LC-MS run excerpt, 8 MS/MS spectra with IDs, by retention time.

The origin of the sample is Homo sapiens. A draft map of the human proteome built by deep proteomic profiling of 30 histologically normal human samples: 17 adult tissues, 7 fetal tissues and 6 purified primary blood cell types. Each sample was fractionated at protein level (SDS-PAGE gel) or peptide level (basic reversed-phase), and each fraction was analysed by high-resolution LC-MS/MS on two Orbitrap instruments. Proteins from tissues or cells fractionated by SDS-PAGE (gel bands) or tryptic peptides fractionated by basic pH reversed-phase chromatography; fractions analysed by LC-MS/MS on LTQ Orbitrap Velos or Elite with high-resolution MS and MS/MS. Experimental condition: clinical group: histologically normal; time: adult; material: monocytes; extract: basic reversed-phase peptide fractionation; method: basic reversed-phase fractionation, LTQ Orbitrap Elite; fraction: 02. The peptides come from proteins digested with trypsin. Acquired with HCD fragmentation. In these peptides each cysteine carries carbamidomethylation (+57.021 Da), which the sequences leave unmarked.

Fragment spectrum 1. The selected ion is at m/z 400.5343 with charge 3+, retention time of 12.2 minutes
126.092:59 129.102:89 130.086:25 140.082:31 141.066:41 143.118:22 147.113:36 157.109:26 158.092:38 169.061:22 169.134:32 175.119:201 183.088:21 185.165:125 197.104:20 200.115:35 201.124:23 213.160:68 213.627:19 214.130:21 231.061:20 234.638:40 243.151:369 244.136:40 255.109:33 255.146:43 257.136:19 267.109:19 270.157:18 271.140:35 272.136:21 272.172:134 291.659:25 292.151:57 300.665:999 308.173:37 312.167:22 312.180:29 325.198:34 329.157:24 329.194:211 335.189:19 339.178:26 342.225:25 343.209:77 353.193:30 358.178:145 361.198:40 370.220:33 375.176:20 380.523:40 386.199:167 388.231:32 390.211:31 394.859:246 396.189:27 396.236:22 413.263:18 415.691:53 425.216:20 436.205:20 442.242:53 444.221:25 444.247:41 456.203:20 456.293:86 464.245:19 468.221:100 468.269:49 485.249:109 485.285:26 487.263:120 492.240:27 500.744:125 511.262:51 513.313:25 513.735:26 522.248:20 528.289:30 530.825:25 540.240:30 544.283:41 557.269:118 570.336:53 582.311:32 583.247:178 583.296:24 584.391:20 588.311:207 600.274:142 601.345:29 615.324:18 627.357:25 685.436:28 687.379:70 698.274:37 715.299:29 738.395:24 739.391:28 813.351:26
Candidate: (+43.01)-RGLDDDRGPR
P(correct): 99%
PTMs: carbamylation on the N-terminus
Protein match: Eukaryotic translation initiation factor 3 subunit A (EIF3A, Q14152)
Peak identities:
300.665 y5 2+
243.151 y4 2+
394.859 precursor-NH3 3+
329.194 y3
175.119 y1
583.247 b5-NH3
358.178 y6 2+
600.274 b5
272.172 y2
500.744 y9 2+
485.249 b4
468.221 b4-NH3
292.151 y5-NH3 2+
415.691 y7 2+
468.269 y4-NH3
255.146 y2-NH3
234.638 y4-NH3 2+
158.092 y1-NH3
698.274 b6-NH3
200.115 b1
370.220 b3
582.311 y5-H2O
353.193 b3-NH3
715.299 b6
157.109 y1-H2O
813.351 y7-NH3
342.225 a3
291.659 y5-H2O 2+
583.296 y5-NH3
329.157 int DRG
312.167 y3-NH3
214.130 int RG
272.136 int DR
456.203 b8-NH3 2+
436.205 b7 2+
231.061 int DD
257.136 b2

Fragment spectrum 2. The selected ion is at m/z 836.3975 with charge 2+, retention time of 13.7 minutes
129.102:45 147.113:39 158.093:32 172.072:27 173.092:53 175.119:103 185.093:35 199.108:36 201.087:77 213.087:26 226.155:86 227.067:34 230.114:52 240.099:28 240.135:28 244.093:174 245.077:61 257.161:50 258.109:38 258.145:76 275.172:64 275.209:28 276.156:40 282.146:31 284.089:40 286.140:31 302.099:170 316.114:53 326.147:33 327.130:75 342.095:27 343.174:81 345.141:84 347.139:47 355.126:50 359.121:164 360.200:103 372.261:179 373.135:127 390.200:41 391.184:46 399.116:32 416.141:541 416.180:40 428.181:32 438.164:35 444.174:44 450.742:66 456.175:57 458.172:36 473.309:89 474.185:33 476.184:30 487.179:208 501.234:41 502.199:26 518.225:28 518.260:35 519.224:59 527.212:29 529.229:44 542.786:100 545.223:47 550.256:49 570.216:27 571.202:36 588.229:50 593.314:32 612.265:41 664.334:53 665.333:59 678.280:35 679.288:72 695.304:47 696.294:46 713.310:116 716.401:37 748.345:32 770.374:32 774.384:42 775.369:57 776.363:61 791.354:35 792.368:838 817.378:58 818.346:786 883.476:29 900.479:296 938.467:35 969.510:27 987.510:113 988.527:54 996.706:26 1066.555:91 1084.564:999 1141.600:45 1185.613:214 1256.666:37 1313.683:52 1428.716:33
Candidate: (+43.01)-AEDGATPSPSNETPKK
P(correct): 99%
PTMs: carbamylation on the N-terminus
Protein match: Myristoylated alanine-rich C-kinase substrate (MARCKS, P29966)
Peak identities:
1084.564 y10
416.141 b4
900.479 y8
1185.613 y11
487.179 b5
372.261 y3
244.093 b2
302.099 int EDG
359.121 b3
373.135 int EDGA
987.510 y9
542.786 y10 2+
1066.555 y10-H2O
473.309 y4
226.155 int PK
345.141 int NET
327.130 int NET-H2O
450.742 y8 2+
245.077 int ED
173.092 int AT
230.114 int GAT
1313.683 y13
588.229 b6
129.102 y1-H2O
529.229 int PSNET
612.265 int PSPSNE
284.089 int EDG-H2O
147.113 y1
716.401 y6
199.108 int TP
185.093 int PS
227.067 int ED-H2O
770.374 y15-H2O 2+
593.314 y11 2+
428.181 int PSNE
282.146 int PSP
286.140 int TPS
275.209 y2
570.216 b6-H2O
969.510 y9-H2O

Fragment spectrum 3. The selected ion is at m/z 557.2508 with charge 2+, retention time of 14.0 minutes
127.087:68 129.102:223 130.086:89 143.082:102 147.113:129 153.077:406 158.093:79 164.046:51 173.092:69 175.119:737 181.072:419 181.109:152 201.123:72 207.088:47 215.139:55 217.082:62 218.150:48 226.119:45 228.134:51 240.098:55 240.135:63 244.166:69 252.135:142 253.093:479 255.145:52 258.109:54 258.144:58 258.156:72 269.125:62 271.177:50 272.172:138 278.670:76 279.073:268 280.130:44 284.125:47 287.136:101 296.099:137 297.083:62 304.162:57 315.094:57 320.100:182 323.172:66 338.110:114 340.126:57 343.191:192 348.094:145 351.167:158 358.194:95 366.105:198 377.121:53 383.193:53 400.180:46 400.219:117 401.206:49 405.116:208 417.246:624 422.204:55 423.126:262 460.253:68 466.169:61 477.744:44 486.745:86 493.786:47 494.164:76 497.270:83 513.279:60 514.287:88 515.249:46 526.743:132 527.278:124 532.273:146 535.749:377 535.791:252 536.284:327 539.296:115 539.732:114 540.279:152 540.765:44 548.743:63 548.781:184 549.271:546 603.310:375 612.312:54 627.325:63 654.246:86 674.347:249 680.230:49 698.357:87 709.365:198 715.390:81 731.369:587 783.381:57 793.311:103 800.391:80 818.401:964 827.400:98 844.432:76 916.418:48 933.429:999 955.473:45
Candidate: (+43.01)-HDSGAADLER
P(correct): 99%
PTMs: carbamylation on the N-terminus
Protein match: Huntingtin-interacting protein K (HYPK, Q9NX55)
Peak identities:
933.429 y9
818.401 y8
175.119 y1
417.246 y3
731.369 y7
181.072 b1
153.077 a1
603.310 y5
674.347 y6
532.273 y4
296.099 b2
400.219 y3-NH3
143.082 int AA
287.136 y2-NH3
800.391 y8-H2O
158.093 y1-NH3
548.743 precursor-NH3 2+
340.126 b7-H2O 2+
304.162 y2
258.109 int AAD
515.249 y4-NH3

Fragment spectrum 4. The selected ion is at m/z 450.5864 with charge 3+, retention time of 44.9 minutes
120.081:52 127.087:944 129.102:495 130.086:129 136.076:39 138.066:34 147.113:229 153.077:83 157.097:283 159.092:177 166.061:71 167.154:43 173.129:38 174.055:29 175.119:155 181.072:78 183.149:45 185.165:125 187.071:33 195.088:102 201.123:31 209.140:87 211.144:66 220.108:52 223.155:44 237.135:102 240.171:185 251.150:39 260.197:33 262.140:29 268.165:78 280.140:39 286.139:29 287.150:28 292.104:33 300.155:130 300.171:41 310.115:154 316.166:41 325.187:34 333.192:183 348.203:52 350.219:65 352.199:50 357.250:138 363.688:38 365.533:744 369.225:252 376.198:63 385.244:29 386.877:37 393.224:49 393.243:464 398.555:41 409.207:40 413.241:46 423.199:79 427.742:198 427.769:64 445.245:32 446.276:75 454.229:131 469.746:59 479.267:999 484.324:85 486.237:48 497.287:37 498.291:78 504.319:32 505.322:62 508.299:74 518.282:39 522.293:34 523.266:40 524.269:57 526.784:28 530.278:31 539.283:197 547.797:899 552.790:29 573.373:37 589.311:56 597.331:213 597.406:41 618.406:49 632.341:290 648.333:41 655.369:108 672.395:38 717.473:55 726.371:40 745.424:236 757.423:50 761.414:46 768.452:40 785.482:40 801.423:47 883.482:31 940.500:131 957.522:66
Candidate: (+43.01)-LVHGDIFRPPR
P(correct): 99%
PTMs: carbamylation on the N-terminus
Protein match: Transmembrane 9 superfamily member 2 (TM9SF2, Q99805)
Peak identities:
479.267 y8 2+
547.797 y9 2+
365.533 y9 3+
129.102 a1
393.243 y6 2+
157.097 b1
369.225 y3
597.331 y10 2+
539.283 y9-NH3 2+
175.119 y1
310.115 int HGD
940.500 y8-NH3
655.369 y5-NH3
423.199 int HGDI
508.299 y4-NH3
957.522 y8
120.081 imm F
352.199 y3-NH3
393.224 b3
398.555 y10 3+
785.482 y6
768.452 y6-NH3
672.395 y5
883.482 y7-NH3
286.139 int GDI

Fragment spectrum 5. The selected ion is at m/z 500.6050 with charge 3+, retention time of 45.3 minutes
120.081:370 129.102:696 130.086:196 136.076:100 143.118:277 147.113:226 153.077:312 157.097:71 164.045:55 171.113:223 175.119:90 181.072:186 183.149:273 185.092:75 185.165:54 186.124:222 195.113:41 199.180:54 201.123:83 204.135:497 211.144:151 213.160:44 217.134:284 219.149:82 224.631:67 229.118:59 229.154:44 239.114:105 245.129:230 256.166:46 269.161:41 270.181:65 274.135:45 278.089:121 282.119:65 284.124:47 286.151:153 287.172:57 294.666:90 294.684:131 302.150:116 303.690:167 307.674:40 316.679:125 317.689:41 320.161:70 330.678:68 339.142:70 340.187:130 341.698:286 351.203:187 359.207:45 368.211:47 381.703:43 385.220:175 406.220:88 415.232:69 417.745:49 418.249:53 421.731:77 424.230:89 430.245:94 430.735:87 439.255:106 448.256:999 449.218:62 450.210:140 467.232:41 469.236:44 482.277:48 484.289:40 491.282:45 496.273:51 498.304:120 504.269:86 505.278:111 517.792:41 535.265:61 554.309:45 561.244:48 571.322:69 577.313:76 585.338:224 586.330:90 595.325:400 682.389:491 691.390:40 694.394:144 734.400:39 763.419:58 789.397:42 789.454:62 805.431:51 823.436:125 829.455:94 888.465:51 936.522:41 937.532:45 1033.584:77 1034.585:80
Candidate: (+43.01)-HTGKPLEVFPFGK
P(correct): 99%
PTMs: carbamylation on the N-terminus
Protein match: Complement receptor type 1 (CR1, P17927)
Peak identities:
448.256 y4
129.102 y1-H2O
204.135 y2
595.325 y5
120.081 imm F
153.077 a1
147.113 y1
186.124 y2-H2O
130.086 y1-NH3
351.203 y3
181.072 b1
694.394 y6
450.210 b4-NH3
340.187 int PLE
823.436 y7
302.150 int PFG
439.255 int PLEV
430.245 y4-H2O
339.142 b3
330.678 b6-NH3 2+
224.631 y4 2+
282.119 b2
449.218 int FPFG
287.172 int TGK
805.431 y7-H2O
888.465 b8-NH3
274.135 b5-NH3 2+
937.532 y8 isotope
789.397 b7-NH3
269.161 int TGK-H2O
467.232 b4
936.522 y8

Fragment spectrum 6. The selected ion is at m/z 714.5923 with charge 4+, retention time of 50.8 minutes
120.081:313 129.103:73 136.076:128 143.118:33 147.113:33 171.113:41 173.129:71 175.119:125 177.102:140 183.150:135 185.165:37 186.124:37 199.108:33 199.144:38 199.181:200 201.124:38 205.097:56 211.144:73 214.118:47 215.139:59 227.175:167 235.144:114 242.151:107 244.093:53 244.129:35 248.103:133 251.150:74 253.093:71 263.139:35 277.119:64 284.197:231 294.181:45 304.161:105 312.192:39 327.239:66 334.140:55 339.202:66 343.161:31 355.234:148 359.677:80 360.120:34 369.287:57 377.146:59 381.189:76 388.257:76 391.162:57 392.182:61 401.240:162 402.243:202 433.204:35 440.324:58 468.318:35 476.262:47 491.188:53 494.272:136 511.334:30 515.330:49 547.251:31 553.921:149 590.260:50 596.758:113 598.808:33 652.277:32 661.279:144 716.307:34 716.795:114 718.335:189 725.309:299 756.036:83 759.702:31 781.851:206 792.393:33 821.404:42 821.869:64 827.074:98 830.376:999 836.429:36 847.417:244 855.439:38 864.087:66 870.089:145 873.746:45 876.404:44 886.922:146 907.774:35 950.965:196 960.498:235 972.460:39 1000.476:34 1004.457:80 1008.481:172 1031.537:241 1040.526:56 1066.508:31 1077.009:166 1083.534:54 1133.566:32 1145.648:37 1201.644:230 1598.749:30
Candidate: (+43.01)-GFENVIHDKLPLQESEEEEREER
P(correct): 99%
PTMs: carbamylation on the N-terminus
Protein match: Nuclear autoantigen Sp-100 (SP100, P23497)
Peak identities:
830.376 y13 2+
120.081 imm F
725.309 y11 2+
781.851 y12 2+
950.965 y15 2+
1008.481 y16 2+
1077.009 y17 2+
553.921 y13 3+
886.922 y14 2+
870.089 y21 3+
661.279 y10 2+
494.272 int IHDK
183.150 int LP-CO
248.103 b2
175.119 y1
716.795 y11-NH3 2+
596.758 y9 2+
242.151 int LQ
304.161 y2
827.074 y20 3+
756.036 y18 3+
359.677 y5 2+
381.189 int HDK
251.150 int IH
211.144 int LP
253.093 int HD
339.202 int PLQ
277.119 int FE
821.869 y13-NH3 2+
377.146 b3
391.162 int FEN
244.093 int EN
491.188 b4
590.260 b5
214.118 int NV
186.124 int NV-CO
433.204 y3
244.129 int DK
716.307 y11-H2O 2+
598.808 b10 2+
652.277 y10-H2O 2+
343.161 int ENV

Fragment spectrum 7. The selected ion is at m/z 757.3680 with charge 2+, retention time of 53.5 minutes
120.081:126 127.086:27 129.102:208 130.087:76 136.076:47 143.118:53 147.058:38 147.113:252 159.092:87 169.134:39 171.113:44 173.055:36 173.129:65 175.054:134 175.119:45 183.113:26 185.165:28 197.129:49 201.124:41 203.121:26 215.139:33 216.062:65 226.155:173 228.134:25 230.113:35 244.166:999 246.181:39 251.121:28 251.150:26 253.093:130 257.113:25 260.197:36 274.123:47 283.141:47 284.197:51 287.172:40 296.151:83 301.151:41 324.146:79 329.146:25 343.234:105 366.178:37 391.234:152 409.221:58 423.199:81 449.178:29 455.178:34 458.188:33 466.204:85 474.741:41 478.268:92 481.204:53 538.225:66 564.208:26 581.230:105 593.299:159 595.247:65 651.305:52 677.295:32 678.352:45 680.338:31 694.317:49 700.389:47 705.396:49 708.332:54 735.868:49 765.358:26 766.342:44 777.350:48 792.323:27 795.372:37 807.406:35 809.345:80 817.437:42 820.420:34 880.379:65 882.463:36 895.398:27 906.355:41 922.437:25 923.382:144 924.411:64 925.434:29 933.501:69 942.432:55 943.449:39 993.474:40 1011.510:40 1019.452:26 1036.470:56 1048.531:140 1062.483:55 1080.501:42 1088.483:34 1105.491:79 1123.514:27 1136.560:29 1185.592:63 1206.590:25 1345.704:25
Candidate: (+43.01)-N(+0.98)GIHDLDNISFPK
P(correct): 99%
PTMs: carbamylation on the N-terminus and deamidation on N1
Protein match: Proteasome subunit beta type-2 (PSMB2, P49721)
Peak identities:
244.166 y2
147.113 y1
129.102 y1-H2O
226.155 y2-H2O
593.299 y10 2+
391.234 y3
923.382 b8
1048.531 y9
253.093 int HD
120.081 imm F
581.230 b5
478.268 y4
466.204 b4
423.199 int GIHD
809.345 b7
1105.491 b10-H2O
130.087 y1-NH3
933.501 y8
216.062 b2
173.129 int IS-CO
1185.592 y10
1036.470 b9
143.118 int GI-CO
481.204 int HDLD
705.396 y6
694.317 b6
678.352 y12 2+
171.113 int GI
201.124 int IS
301.151 a3
906.355 b8-NH3
366.178 int IHD
820.420 y7
458.188 int DLDN
677.295 b6-NH3
449.178 b4-NH3
792.323 b7-NH3
564.208 b5-NH3
251.150 int IH
183.113 int IS-H2O
1019.452 b9-NH3
329.146 b3
228.134 int NI

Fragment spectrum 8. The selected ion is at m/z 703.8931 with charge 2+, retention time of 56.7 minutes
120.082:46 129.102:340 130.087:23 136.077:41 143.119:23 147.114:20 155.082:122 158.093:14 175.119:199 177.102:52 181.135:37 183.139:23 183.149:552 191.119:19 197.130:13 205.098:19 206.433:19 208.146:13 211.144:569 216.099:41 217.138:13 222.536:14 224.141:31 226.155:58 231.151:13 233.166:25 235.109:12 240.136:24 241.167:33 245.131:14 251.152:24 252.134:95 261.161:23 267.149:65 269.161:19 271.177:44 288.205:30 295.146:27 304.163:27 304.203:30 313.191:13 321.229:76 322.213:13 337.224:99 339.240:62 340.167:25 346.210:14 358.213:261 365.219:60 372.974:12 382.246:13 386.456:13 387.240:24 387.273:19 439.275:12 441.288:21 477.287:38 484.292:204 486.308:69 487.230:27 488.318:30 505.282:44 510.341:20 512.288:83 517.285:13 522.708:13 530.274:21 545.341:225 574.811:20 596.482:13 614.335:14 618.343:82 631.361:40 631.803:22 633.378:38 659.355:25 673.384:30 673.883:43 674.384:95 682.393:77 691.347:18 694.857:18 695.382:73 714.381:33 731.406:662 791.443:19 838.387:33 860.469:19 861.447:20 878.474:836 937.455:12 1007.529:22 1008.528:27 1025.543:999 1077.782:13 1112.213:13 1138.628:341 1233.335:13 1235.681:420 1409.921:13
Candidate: (+43.01)-KPLFFGEGTVLR
P(correct): 99%
PTMs: carbamylation on the N-terminus
Protein match: Cytosolic purine 5'-nucleotidase (NT5C2, P49902)
Peak identities:
1025.543 y9
878.474 y8
731.406 y7
211.144 int PL
183.149 int PL-CO
1235.681 y11
1138.628 y10
358.213 int PLF
545.341 y5
175.119 y1
674.384 y6
252.134 b2-NH3
512.288 b4-NH3
618.343 y11 2+
695.382 precursor-NH3 2+
267.149 int FF-CO
365.219 b3-NH3
177.102 int FG-CO
120.082 imm F
505.282 int PLFF
271.177 y2-NH3
714.381 y7-NH3
241.167 a2
488.318 y4
288.205 y2
295.146 int FF
1008.528 y9-H2O isotope
659.355 b5-NH3
233.166 int LF-CO
251.152 b2-H2O
261.161 int LF
1007.529 y9-H2O
861.447 y8-NH3
387.273 y3
860.469 y8-H2O
205.098 int FG
269.161 b2
691.347 int PLFFGE
158.093 y1-NH3
382.246 b3